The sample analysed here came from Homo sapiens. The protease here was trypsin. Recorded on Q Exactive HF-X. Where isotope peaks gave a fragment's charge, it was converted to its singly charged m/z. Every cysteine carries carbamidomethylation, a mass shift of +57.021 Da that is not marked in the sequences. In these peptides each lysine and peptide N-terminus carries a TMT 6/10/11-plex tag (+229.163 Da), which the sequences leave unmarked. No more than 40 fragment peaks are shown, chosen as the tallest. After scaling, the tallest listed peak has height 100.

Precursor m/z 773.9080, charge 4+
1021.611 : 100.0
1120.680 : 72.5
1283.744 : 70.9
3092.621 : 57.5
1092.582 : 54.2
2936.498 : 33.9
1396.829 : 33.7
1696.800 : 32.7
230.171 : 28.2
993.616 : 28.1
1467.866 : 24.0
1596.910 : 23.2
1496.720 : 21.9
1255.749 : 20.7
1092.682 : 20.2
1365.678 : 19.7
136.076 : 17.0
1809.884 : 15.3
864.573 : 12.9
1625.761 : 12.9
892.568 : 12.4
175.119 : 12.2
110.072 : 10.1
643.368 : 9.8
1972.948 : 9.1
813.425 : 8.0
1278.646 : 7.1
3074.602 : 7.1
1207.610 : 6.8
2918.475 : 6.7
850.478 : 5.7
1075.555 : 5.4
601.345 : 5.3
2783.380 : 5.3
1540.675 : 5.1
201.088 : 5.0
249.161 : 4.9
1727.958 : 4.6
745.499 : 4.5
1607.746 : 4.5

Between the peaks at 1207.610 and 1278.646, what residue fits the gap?
A gap of 71.036 fits alanine (A), residue mass 71.037.

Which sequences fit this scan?
TKGFEVYLAEMSADNQTCGKR [99%]

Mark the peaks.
[(175.119, "y1+"), (850.478, "y5+"), (1092.582, "y7+"), (1207.610, "y8+"), (1278.646, "y9+"), (1365.678, "y10+"), (1496.720, "y11+"), (1625.761, "y12+"), (1696.800, "y13+"), (1809.884, "y14+"), (1972.948, "y15+"), (745.499, "b3+"), (892.568, "b4+"), (1021.611, "b5+"), (1120.680, "b6+"), (1283.744, "b7+"), (1396.829, "b8+"), (1467.866, "b9+"), (1596.910, "b10+"), (1727.958, "b11+"), (1075.555, "y7-NH3+"), (1607.746, "y12-H2O+"), (864.573, "a4+"), (993.616, "a5+"), (1092.682, "a6+"), (1255.749, "a7+"), (3092.621, "parent+"), (201.088, "internal AE"), (136.076, "Imm-Y"), (230.171, "cleaved tag")]

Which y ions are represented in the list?
y1, y5, y7, y8, y9, y10, y11, y12, y13, y14 and y15.